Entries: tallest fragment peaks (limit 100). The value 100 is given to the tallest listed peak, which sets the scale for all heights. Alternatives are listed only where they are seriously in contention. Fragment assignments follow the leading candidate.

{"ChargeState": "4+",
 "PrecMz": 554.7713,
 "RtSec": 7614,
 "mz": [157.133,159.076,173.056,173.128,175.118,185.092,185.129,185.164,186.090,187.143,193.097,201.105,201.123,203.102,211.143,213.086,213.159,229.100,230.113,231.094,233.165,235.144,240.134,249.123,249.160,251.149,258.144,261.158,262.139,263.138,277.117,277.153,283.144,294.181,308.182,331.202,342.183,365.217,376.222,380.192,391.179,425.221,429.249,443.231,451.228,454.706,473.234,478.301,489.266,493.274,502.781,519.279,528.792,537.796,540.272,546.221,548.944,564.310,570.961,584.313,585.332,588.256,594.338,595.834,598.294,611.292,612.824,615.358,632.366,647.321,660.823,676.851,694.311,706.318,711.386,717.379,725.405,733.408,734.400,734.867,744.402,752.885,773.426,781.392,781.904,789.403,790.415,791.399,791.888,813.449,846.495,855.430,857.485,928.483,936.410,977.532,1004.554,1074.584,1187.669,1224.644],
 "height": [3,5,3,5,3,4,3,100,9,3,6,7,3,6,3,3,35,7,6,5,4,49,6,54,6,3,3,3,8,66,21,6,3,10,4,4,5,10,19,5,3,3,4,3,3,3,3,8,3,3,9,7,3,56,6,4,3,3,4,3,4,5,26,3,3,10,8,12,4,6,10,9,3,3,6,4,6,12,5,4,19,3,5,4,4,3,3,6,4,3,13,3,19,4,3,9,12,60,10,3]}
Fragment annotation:
y(7) 744.402
y(8) +L 857.485
y(8)++ 429.249
y(9) +F 1004.554
y(9)++ 502.781
y(10)++ +Y 584.313
y(12)++ +AN 676.851
b(2) +FE 277.117
b(4)-H2O 473.234
a(2) 249.123
Match: FETLEEDANYFLQMIGAPK
Certainty: fairly high
Modifications: none; Elemental formula: C101H150N22O32S; Calculated mass: 2215.0507 Da; Precursor error: +2.4 ppm; Cleavages seen: 6 of 18; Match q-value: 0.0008; From protein: Carbohydrate sulfotransferase 9 (CHST9, Q7L1S5); Residues: 370-388; Protein's organism: Homo sapiens; Measured neutral mass: 2215.056 Da

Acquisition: The study's record names Homo sapiens and Mus musculus. Proteins were cut into peptides with trypsin. Measurements were performed with Q Exactive as the instrument.